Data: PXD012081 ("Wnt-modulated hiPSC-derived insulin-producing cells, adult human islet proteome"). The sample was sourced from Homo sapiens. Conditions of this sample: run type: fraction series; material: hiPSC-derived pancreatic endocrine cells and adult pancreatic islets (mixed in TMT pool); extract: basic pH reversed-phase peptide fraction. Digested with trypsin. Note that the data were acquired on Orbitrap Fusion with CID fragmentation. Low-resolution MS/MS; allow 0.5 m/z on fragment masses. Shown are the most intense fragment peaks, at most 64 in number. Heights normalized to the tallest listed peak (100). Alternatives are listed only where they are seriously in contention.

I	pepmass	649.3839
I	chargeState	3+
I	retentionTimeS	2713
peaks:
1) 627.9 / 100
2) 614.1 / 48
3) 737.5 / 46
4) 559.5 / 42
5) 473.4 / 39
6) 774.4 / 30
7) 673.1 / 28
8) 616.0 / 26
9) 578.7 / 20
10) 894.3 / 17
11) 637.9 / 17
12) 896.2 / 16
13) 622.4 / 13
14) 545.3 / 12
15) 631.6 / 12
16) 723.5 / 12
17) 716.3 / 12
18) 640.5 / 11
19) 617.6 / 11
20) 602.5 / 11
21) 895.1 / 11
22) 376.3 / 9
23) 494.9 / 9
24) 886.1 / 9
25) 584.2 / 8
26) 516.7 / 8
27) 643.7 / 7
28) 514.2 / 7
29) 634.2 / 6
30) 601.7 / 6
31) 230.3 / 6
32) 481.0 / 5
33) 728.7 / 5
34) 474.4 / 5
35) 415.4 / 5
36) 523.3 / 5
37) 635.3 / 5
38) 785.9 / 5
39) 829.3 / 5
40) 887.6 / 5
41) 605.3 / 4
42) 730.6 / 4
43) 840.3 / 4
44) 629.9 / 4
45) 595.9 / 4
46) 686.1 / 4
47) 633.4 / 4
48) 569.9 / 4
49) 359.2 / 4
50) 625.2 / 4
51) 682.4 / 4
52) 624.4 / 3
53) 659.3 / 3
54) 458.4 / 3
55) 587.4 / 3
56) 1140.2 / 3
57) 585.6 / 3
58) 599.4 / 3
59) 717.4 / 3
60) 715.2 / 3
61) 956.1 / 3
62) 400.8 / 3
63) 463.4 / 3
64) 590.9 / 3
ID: (+229.16)-K(+229.16)IGAC(+57.02)ELNEPK(+229.16) (almost certain)
Calculated monoisotopic mass: 1945.1275 Da | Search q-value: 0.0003 | Protein: ATP-dependent RNA helicase DHX29 (DHX29, Q7Z478) | Position in protein: 1055-1065 | Protein's organism: Homo sapiens | Neutral mass: 1945.130 Da | Residues the ladder does not order: I2-C5, E6-L7
Annotated peaks:
ion	m/z
b9 2+	737.5
a1 or b6 2+	559.5
y2	473.4
b8 2+	673.1
b7 2+	616.0
y4	716.3
y3	602.5
y1	376.3
b5 2+	494.9
y2 M+1	474.4
b1	587.4
y4 M+1	717.4